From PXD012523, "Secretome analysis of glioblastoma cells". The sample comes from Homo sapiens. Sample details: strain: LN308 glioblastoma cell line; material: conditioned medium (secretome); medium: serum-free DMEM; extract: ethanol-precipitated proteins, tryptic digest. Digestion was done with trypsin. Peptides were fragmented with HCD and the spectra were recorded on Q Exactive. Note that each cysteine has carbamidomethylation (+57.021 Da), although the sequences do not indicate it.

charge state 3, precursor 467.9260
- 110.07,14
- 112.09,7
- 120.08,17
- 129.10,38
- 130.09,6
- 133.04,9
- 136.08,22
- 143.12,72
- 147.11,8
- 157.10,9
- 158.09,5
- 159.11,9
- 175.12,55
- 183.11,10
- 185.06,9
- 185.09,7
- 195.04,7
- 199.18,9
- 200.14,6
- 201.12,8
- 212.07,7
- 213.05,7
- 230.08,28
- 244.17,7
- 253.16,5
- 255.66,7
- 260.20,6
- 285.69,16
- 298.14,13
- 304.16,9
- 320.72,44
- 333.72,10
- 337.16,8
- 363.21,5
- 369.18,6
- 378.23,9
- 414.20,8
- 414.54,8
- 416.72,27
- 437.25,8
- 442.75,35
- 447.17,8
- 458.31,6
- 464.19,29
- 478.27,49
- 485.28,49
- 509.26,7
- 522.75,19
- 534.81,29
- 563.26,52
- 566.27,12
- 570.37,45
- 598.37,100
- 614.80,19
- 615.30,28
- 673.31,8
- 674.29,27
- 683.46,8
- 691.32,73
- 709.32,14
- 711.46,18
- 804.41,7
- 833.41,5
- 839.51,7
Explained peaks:
- 175.12: y1
- 304.16: y2
- 464.19: y3
- 563.26: y4
- 691.32: y5
- 804.41: y6
- 485.28: b4
- 598.37: b5
- 711.46: b6
- 839.51: b7
- 158.09: y1-NH3
- 447.17: y3-NH3
- 673.31: y5-H2O
- 674.29: y5-NH3
- 337.16: y5-H2O 2+
- 253.16: b2-NH3
- 570.37: a5
- 683.46: a6
- 112.09: Imm-R-NH3
- 133.04: Imm-C(cam)
Best hit: IRTNLLQVCER 0.99
Modifications: only the fixed ones
Chemical formula: C58H104N20O18S
Precursor error: +0.3 ppm
Share of listed intensity explained: 43%
Protein match: Vinculin (VCL, P18206)
Residues: 1045-1055
Protein's organism: Homo sapiens
Measured neutral mass: 1400.756 Da
Residues the ladder does not order: I1-N4